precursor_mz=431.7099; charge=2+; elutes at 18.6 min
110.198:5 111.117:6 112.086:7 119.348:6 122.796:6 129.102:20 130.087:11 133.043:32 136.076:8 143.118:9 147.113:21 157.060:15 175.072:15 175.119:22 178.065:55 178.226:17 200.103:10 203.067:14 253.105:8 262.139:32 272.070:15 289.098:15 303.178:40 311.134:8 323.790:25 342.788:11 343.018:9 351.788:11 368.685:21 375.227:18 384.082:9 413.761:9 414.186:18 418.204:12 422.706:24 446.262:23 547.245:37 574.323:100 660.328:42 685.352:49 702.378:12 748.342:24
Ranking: {"C[Carbamidomethyl]QGAALDK": "near certain"}
Formula: C34H59N11O13S
Mass error: +4.4 ppm
Matched intensity: 45%
Bond coverage: 6 of 7
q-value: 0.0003
Measured neutral mass: 861.405 Da
Residues whose order the peaks leave open: G3-A4
Peaks accounted for:
y(1)-18	129.102
y(1)-17	130.087
a(1)	133.043
y(1)	147.113
GAA internal	200.103
y(2)	262.139
b(2)-17	272.070
b(2)	289.098
y(3)	375.227
precursor-18^2	422.706
y(4)	446.262
y(6)	574.323
y(7)-17	685.352
y(7)	702.378

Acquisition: Proteins were cut into peptides with trypsin. Spectra were recorded on Orbitrap Fusion Lumos using HCD fragmentation.